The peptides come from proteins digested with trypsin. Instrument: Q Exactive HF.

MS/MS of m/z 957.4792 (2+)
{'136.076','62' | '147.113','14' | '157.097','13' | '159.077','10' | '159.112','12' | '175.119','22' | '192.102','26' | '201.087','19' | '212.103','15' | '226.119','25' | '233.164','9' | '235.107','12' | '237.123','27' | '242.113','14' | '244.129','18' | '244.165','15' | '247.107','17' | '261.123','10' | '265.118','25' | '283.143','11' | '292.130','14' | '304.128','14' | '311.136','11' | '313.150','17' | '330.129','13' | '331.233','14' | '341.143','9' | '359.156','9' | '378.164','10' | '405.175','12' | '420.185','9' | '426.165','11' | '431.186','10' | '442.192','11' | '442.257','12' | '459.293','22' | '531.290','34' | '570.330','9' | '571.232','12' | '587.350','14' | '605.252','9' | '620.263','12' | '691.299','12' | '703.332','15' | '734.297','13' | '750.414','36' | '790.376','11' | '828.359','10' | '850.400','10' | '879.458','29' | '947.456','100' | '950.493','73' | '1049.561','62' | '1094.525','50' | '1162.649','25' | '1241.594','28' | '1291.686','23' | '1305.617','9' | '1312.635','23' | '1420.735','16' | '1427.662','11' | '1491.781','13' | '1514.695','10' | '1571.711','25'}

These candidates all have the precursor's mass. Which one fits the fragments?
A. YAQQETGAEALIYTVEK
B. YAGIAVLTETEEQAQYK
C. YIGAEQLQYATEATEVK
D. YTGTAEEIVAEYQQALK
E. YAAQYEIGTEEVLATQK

Choice D (YTGTAEEIVAEYQQALK).

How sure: firm, 99%
Fragment annotation: 147.113: y1; 331.233: y3; 459.293: y4; 587.350: y5; 750.414: y6; 879.458: y7; 950.493: y8; 1049.561: y9; 1162.649: y10; 1291.686: y11; 1420.735: y12; 1491.781: y13; 265.118: b2; 570.330: y5-17; 247.107: b2-18; 304.128: b3-18; 405.175: b4-18; 605.252: b6-18; 734.297: b7-18; 237.123: a2; 159.077: internal-TG; 201.087: internal-AE; 292.130: internal-YQ; 330.129: internal-AEE; 359.156: internal-GTAE; 420.185: internal-YQQ; 136.076: immonium Y